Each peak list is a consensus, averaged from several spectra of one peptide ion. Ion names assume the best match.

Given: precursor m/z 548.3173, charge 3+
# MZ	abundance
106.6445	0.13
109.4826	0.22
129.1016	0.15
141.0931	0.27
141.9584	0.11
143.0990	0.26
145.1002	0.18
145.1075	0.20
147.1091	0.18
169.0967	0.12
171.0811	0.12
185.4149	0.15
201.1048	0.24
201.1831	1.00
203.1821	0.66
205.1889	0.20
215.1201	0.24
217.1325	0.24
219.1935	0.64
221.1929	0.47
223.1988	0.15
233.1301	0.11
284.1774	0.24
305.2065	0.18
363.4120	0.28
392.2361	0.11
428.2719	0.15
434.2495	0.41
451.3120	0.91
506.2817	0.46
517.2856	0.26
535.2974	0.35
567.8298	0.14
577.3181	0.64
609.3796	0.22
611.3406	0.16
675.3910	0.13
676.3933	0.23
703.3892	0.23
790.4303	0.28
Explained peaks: 451.3120 y(1), 609.3796 y(3), 392.2361 b(1), 506.2817 b(2), 577.3181 b(3), 676.3933 b(4), 790.4303 b(5), 305.2065 intact tag
Leading candidate: (itraq8)-SNAVNPFSAK(itraq8) (near certain)
Formula: C59[13C]14H119N19[15N]2O21
Calculated monoisotopic mass: 1641.9300 Da
Matched intensity: 27%
Source protein: Threonine synthase 1, chloroplastic (TS1, Q9S7B5)
Species: Arabidopsis thaliana
Stretches of unproven order: P6-F7, S8-A9

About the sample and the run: The sample derives from Arabidopsis thaliana. Peptide fragmentation: HCD.